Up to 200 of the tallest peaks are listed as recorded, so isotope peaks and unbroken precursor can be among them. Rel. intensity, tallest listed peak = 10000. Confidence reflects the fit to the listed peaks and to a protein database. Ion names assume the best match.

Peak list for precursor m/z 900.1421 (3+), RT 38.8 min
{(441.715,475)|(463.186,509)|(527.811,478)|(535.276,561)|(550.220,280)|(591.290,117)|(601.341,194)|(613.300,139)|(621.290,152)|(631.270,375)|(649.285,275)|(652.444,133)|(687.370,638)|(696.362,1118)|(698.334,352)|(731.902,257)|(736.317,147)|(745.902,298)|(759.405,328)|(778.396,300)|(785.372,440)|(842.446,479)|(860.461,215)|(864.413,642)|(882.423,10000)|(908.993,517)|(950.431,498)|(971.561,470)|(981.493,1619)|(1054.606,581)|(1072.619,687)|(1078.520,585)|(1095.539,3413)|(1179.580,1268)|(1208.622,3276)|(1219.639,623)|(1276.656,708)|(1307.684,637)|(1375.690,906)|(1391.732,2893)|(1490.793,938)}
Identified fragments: 882.423 [y8]; 1095.539 [y10]; 1208.622 [y11]; 1391.732 [b13]; 981.493 [y9]; 696.362 [b13++]; 1490.793 [b14]; 1276.656 [b24++]; 1072.619 [b10]; 864.413 [y8-H2O]; 687.370 [b13-H2O++]; 1307.684 [y12]; 1078.520 [y10-NH3]; 1054.606 [b10-H2O]; 535.276 [y5]; 908.993 [b17++]; 463.186 [int PSYD]; 527.811 [b10-H2O++]; 441.715 [y8++]; 971.561 [b9]; 785.372 [y7]; 698.334 [y6]; 745.902 [b14++]; 550.220 [int PSYDS]; 649.285 [int PSYDSV]; 601.341 [b11-H2O++]; 652.444 [b6]
Proposed sequence: VITKPLTM(ox)ATFGDVLNVPSYDSVSK
Estimated confidence: very high
Could also be: none in contention
Modified residues: oxidation on M8 | Elemental formula: C121H196N28O39S | Error: +4.1 ppm | Share of listed intensity explained: 85% | Bonds covered: 12 of 24 | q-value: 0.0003 | Precursor neutral mass: 2697.404 Da | Order not fixed by the main ion series: V1-L6, T7-A9, F11-D13, D21-S24

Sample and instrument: The sample was obtained from Arabidopsis thaliana. Experimental condition: strain: Col-0; time: 2.5 weeks growth; medium: soil, 16 hour photoperiod. Proteolysis was carried out with trypsin. Instrument for these spectra: Q Exactive.